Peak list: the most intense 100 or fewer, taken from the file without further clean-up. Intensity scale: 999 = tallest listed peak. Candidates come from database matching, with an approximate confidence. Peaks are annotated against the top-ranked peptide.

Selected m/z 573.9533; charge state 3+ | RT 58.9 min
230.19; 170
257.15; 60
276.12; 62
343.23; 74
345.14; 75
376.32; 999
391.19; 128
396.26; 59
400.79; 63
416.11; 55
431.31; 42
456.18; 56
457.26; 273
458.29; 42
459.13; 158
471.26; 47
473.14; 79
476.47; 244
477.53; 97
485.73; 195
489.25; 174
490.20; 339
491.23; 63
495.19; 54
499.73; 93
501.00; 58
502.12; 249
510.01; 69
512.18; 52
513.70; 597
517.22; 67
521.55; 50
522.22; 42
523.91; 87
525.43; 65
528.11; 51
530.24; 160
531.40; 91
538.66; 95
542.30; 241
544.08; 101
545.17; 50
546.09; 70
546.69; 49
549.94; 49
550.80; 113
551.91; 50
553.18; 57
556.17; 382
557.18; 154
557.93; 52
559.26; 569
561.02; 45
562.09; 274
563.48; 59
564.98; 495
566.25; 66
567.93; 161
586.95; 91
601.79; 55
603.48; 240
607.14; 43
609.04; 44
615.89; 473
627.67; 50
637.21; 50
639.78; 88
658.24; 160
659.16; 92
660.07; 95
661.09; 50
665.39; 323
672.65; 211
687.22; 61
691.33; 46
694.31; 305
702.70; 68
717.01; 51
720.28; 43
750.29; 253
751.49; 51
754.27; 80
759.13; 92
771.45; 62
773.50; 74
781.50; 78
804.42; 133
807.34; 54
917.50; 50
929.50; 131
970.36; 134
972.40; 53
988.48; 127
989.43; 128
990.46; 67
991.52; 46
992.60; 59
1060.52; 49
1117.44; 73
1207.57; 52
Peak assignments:
ion	m/z
y2 +TR	276.12
y3 +D	391.19
y4 +V	490.20
y5 +I	603.48
y6 +F	750.29
b4	754.27
b6 +SE	970.36
b6++	485.73
b7 +F	1117.44
b7++	559.26
b8++ +I	615.89
b9++ +V	665.39
precursor-H2O+++	567.93
y4 isotope	491.23
Interpretation: (+229.16)-TFEM(+15.99)SEFIVDTR
How sure: high
Error: -0.4 ppm | Intensity explained: 24% | Cleavages seen: 6 of 11 | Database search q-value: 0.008

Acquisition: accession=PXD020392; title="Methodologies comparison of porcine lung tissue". The sample is from Sus scrofa domesticus. Sample conditions: material: lung tissue; tmt mix: control and hydrogen sulfide inhalation lung samples; fraction: fraction 4. Proteolysis was carried out with trypsin. The instrument in this experiment was Orbitrap Fusion Lumos; ions were fragmented by CID. Fragment masses are of low resolution, good to about 0.5 m/z.